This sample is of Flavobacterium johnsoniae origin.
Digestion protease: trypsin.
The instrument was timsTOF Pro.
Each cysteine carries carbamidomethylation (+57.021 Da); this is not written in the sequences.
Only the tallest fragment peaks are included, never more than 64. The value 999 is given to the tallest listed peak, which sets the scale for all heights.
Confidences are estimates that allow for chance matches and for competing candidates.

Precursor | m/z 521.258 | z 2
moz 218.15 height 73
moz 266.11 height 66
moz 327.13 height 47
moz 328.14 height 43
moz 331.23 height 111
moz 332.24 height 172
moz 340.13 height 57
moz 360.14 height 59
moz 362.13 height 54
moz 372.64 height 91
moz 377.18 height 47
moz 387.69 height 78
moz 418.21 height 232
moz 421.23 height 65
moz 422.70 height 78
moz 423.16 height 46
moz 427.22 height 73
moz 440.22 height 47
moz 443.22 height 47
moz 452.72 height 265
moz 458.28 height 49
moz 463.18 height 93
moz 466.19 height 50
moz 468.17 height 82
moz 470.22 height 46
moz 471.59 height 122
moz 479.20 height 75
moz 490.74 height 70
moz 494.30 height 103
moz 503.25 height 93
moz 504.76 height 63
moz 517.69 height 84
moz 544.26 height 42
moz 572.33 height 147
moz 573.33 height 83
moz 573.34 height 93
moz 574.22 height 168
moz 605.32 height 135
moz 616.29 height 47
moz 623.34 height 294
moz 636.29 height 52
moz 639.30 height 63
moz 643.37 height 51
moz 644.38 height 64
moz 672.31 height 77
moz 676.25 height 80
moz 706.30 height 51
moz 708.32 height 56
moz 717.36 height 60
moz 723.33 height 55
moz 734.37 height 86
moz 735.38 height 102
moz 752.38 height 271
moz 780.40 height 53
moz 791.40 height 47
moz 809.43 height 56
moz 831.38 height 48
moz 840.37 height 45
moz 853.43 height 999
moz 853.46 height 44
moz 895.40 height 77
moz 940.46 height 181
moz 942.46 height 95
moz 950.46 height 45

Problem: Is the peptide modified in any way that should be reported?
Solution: No, none.

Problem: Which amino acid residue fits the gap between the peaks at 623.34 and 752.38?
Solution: The two peaks differ by 129.04; this matches glutamate (E), residue mass 129.04.

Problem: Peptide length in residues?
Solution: It has 9 residues.

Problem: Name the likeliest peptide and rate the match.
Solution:
* TSTEEYIAK, probability 99%

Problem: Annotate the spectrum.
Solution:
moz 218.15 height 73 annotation y2
moz 266.11 height 66 annotation ?
moz 327.13 height 47 annotation ?
moz 328.14 height 43 annotation ?
moz 331.23 height 111 annotation y3
moz 332.24 height 172 annotation ?
moz 340.13 height 57 annotation ?
moz 360.14 height 59 annotation ?
moz 362.13 height 54 annotation ?
moz 372.64 height 91 annotation ?
moz 377.18 height 47 annotation ?
moz 387.69 height 78 annotation ?
moz 418.21 height 232 annotation y7-H2O^2
moz 421.23 height 65 annotation ?
moz 422.70 height 78 annotation ?
moz 423.16 height 46 annotation ?
moz 427.22 height 73 annotation y7^2
moz 440.22 height 47 annotation ?
moz 443.22 height 47 annotation ?
moz 452.72 height 265 annotation ?
moz 458.28 height 49 annotation ?
moz 463.18 height 93 annotation ?
moz 466.19 height 50 annotation ?
moz 468.17 height 82 annotation ?
moz 470.22 height 46 annotation ?
moz 471.59 height 122 annotation ?
moz 479.20 height 75 annotation ?
moz 490.74 height 70 annotation ?
moz 494.30 height 103 annotation y4
moz 503.25 height 93 annotation ?
moz 504.76 height 63 annotation ?
moz 517.69 height 84 annotation ?
moz 544.26 height 42 annotation ?
moz 572.33 height 147 annotation ?
moz 573.33 height 83 annotation ?
moz 573.34 height 93 annotation ?
moz 574.22 height 168 annotation ?
moz 605.32 height 135 annotation y5-H2O
moz 616.29 height 47 annotation ?
moz 623.34 height 294 annotation y5
moz 636.29 height 52 annotation ?
moz 639.30 height 63 annotation ?
moz 643.37 height 51 annotation ?
moz 644.38 height 64 annotation ?
moz 672.31 height 77 annotation ?
moz 676.25 height 80 annotation ?
moz 706.30 height 51 annotation ?
moz 708.32 height 56 annotation ?
moz 717.36 height 60 annotation ?
moz 723.33 height 55 annotation ?
moz 734.37 height 86 annotation y6-H2O
moz 735.38 height 102 annotation ?
moz 752.38 height 271 annotation y6
moz 780.40 height 53 annotation ?
moz 791.40 height 47 annotation ?
moz 809.43 height 56 annotation ?
moz 831.38 height 48 annotation ?
moz 840.37 height 45 annotation ?
moz 853.43 height 999 annotation y7
moz 853.46 height 44 annotation ?
moz 895.40 height 77 annotation b8
moz 940.46 height 181 annotation y8
moz 942.46 height 95 annotation ?
moz 950.46 height 45 annotation ?

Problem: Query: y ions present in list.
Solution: y2, y3, y4, y5, y6, y7 and y8.

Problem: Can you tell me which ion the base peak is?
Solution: The ion y7 gives the peak at m/z 853.43; it corresponds to the last 7 residues (TEEYIAK), charge 1+.

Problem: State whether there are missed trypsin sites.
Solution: There are none.